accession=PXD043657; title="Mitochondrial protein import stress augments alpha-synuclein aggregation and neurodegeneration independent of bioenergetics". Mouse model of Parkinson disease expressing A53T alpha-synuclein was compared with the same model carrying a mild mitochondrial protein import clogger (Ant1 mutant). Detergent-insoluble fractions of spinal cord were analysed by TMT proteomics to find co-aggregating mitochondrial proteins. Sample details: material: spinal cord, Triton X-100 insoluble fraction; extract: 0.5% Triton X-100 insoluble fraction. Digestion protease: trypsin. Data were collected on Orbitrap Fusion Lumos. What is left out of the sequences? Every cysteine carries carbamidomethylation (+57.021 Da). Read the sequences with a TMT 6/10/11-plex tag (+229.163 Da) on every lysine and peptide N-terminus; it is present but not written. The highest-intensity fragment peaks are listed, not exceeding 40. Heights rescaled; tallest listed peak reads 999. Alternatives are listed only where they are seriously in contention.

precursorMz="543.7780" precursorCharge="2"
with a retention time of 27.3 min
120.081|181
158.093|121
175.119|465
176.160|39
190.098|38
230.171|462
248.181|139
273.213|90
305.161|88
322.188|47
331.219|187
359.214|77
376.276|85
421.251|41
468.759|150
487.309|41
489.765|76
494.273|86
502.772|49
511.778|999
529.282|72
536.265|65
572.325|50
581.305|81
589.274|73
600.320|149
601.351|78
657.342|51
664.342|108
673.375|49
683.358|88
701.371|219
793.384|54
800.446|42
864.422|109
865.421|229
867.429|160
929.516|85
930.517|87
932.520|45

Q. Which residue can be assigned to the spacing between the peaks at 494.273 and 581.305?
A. The gap amounts to 87.032; the matching residue is serine (S) at residue mass 87.032.

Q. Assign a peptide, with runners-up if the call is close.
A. EM[Oxidation]SATFR
Probability: 0.99

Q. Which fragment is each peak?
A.
| m/z | ion |
|---|---|
| 175.119 | y_1+ |
| 322.188 | y_2+ |
| 494.273 | y_4+ |
| 581.305 | y_5+ |
| 359.214 | b_1+ |
| 158.093 | y_1-NH3+ |
| 305.161 | y_2-NH3+ |
| 664.342 | y_6-CH4SO+ |
| 529.282 | b_3-CH4SO+ |
| 600.320 | b_4-CH4SO+ |
| 701.371 | b_5-CH4SO+ |
| 331.219 | a_1+ |
| 511.778 | precursor-CH4SO++ |
| 120.081 | imm F |
| 230.171 | whole tag |

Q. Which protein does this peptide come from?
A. Lysophosphatidic acid receptor 1 (Lpar1, P61793), residues 317 to 323.

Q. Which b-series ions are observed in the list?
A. b1.

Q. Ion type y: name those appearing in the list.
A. y1, y2, y4 and y5.

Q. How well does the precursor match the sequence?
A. m/z calculated: 543.7762. Resulting error: +3.3 ppm.